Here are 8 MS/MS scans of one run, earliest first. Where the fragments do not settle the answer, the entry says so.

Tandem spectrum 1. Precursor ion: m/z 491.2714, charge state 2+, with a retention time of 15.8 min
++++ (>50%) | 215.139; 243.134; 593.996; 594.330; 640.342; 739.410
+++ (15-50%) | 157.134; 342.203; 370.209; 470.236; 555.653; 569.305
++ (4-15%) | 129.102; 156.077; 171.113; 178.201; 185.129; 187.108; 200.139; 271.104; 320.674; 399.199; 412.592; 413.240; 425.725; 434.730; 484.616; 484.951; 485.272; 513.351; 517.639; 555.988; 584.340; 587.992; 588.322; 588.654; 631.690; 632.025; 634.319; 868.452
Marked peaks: y1 at 156.077 | y2 at 271.104 | y3 at 399.199 | y4 at 470.236 | y5 at 569.305 | y6 at 640.342 | y6++ at 320.674 | y7 at 739.410 | y7++ at 370.209 | y8 at 868.452 | y8++ at 434.730 | b2 at 243.134 | b3 at 342.203 | b4 at 413.240 | y8-H2O++ at 425.725 | a2 at 215.139 | internal VA at 171.113 | internal AK at 200.139
Call: LEVAVAKDH (confidence 99%)
Modified residues: none; Organism: Physcomitrium patens

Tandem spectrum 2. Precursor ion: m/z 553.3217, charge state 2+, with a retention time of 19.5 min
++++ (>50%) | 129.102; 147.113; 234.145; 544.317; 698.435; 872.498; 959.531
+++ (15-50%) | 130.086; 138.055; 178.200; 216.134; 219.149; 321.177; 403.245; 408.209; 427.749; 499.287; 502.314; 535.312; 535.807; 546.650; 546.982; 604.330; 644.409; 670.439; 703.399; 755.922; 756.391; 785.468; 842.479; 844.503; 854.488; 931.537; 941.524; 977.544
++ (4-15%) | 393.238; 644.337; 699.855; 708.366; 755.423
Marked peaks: y1 at 147.113 | y2 at 234.145 | y3 at 321.177 | y4 at 408.209 | y6 at 604.330 | y7 at 703.399 | b3 at 403.245 | b4 at 502.314 | b6 at 698.435 | b7 at 785.468 | b7++ at 393.238 | b8 at 872.498 | b9 at 959.531 | y1-H2O at 129.102 | y1-NH3 at 130.086 | y2-H2O at 216.134 | y8-NH3 at 842.479 | b8-H2O at 854.488 | b8-H2O++ at 427.749 | b9-H2O at 941.524 | a2 at 219.149 | a6 at 670.439 | a8 at 844.503 | a9 at 931.537 | p-H2O++ at 544.317
Call: FVRVPVSSSK (confidence 98%)
Modified residues: none

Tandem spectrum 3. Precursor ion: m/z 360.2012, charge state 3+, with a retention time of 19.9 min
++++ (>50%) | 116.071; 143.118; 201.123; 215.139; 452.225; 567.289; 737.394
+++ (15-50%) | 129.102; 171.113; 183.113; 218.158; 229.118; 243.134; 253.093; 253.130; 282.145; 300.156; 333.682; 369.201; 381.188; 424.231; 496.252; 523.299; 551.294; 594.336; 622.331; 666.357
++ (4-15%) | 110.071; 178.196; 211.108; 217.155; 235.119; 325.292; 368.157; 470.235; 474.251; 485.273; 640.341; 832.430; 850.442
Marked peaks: y1 at 116.071 | y2 at 253.130 | y3 at 368.157 | y4 at 496.252 | y5 at 567.289 | y6 at 666.357 | y6++ at 333.682 | y7 at 737.394 | y7++ at 369.201 | b2 at 243.134 | y2-H2O at 235.119 | y9-H2O++ at 474.251 | a2 at 215.139 | internal VA-CO at 143.118 | internal VA at 171.113 | internal EV-CO at 201.123 | internal EV-H2O at 211.108 | internal EV at 229.118 | internal DH at 253.093 | internal EVA-H2O at 282.145 | internal EVA at 300.156 | internal KDH at 381.188 | internal AKDH at 452.225 | H immonium at 110.071
Call: LEVAVAKDHP (confidence 99%)
Modified residues: none; Organism: Physcomitrium patens

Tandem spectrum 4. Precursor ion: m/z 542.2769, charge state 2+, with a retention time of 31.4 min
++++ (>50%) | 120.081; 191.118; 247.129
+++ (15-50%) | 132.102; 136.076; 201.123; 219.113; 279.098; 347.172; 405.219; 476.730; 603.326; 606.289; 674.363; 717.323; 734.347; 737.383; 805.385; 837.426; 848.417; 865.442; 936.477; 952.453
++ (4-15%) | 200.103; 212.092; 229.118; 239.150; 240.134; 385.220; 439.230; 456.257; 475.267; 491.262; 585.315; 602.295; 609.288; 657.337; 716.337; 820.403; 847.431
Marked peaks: y1 at 132.102 | y2 at 247.129 | y5 at 609.288 | y6 at 737.383 | y7 at 865.442 | y8 at 936.477 | b2 at 219.113 | b3 at 347.172 | b4 at 475.267 | b5 at 603.326 | b6 at 674.363 | b7 at 837.426 | b8 at 952.453 | b8++ at 476.730 | y2-H2O at 229.118 | y7-H2O at 847.431 | y7-NH3 at 848.417 | b5-H2O at 585.315 | b6-NH3 at 657.337 | b7-NH3 at 820.403 | a2 at 191.118 | internal AQ at 200.103 | internal YD at 279.098 | internal QKQ at 385.220 | internal AQKQ at 456.257 | internal KQAY at 491.262 | F immonium at 120.081 | Y immonium at 136.076
Call: FAQKQAYDL (confidence 99%)
Modified residues: none

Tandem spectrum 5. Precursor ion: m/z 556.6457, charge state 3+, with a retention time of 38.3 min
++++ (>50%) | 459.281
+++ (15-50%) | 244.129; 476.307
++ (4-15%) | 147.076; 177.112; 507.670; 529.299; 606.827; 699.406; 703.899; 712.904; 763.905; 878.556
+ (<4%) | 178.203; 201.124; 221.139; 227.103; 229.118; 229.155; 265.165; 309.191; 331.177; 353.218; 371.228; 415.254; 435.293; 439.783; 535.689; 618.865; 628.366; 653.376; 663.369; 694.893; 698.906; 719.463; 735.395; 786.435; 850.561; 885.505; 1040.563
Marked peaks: y2 at 229.155 | y5 at 529.299 | y6 at 628.366 | y7 at 699.406 | b10 at 1040.563
Call: LPAKESTLEAVGDKPL (confidence 90%)
Modified residues: none; Organism: Physcomitrium patens

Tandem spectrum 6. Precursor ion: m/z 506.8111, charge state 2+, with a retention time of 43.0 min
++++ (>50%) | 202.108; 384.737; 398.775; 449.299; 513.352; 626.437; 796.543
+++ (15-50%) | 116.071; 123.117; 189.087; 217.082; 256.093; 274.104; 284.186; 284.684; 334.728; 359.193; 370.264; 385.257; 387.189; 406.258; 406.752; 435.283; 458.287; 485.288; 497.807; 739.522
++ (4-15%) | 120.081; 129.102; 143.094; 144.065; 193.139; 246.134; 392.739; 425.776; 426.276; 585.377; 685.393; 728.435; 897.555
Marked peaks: y1 at 116.071 | y3 at 385.257 | y4 at 513.352 | y5 at 626.437 | y6 at 739.522 | y6++ at 370.264 | y7 at 796.543 | y7++ at 398.775 | y8++ at 449.299 | b2 at 217.082 | b3 at 274.104 | b4 at 387.189 | b7++ at 392.739 | b8 at 897.555 | b3-H2O at 256.093 | a2 at 189.087 | a4 at 359.193 | p-H2O++ at 497.807
Call: DTGLLKRLP (confidence 99%)
Modified residues: none; Organism: Physcomitrium patens

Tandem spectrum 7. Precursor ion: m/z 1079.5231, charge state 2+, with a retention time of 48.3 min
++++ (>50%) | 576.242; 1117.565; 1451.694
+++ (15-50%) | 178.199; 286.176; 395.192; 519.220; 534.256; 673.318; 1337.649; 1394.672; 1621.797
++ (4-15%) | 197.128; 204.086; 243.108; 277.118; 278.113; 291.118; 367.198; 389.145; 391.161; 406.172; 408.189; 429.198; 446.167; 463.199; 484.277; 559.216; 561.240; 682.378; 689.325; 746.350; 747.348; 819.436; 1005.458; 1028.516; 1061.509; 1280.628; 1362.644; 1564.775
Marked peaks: no ion series assigned
Call: none found

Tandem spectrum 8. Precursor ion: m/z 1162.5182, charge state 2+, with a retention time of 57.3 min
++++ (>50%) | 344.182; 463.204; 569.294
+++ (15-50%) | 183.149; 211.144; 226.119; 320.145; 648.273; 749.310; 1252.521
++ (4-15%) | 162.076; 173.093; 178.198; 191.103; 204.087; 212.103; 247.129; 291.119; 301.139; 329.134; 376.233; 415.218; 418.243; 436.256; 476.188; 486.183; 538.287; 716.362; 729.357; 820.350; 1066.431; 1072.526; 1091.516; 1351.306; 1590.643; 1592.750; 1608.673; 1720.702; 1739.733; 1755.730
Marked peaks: y2 at 247.129 | y3 at 344.182 | y4 at 415.218 | y6 at 569.294 | y7 at 716.362 | y11 at 1072.526 | b11 at 1066.431 | b17 at 1608.673 | b18 at 1755.730 | b5-H2O at 486.183 | b17-H2O at 1590.643 | internal TA at 173.093 | internal PI-CO at 183.149 | internal PI at 211.144 | internal PGA at 226.119 | internal PGAPI at 436.256
Call: SEDTAPTSGGYADPTSAFPGAPID (confidence 90%)
Modified residues: none; Organism: Physcomitrium patens

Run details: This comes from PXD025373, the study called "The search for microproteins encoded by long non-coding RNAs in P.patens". The sample originates from Physcomitrium patens. Peptidomic mass spectrometry of the moss Physcomitrella patens was used to validate translation of small open reading frames predicted in long non-coding RNAs. Endogenous peptide extraction as described previously; LC-MS/MS on a Q Exactive HF. Sample details: material: gametophore; extract: endogenous peptides. Measurement was carried out with no protease digestion. Acquisition: HCD on Q Exactive HF.